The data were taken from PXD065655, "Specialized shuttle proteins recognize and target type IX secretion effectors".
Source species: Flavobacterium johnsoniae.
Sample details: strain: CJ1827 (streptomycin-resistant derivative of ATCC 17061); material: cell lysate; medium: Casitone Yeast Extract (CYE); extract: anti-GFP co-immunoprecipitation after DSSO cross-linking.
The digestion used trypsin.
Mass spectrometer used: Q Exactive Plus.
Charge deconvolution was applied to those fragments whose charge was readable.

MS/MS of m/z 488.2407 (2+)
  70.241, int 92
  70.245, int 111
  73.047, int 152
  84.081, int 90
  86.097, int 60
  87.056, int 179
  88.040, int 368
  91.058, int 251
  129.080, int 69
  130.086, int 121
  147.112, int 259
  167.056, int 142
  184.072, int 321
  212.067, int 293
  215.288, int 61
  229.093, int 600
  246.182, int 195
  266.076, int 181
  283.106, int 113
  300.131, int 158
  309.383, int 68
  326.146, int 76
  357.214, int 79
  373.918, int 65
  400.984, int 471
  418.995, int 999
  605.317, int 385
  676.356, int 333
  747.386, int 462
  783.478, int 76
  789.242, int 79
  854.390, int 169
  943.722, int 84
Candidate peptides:
1) NNAATEEVK [confident]
PTMs: none
Elemental formula: C39H66N12O17
Precursor mass error: -0.0 ppm
Explained intensity: 46%
Backbone bonds with an ion: 5 of 8
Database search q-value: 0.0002
Organism: Flavobacterium johnsoniae
Precursor neutral mass: 974.467 Da
Order not fixed by the main ion series: T5-E7
What each peak is: 84.081 -> K-NH3 immonium; 87.056 -> a1+; 130.086 -> y1-NH3+; 147.112 -> y1+; 212.067 -> b2-NH3+; 229.093 -> b2+; 246.182 -> y2+; 283.106 -> b3-NH3+; 300.131 -> b3+; 357.214 -> y3-H2O+; 605.317 -> y5+; 676.356 -> y6+; 747.386 -> y7+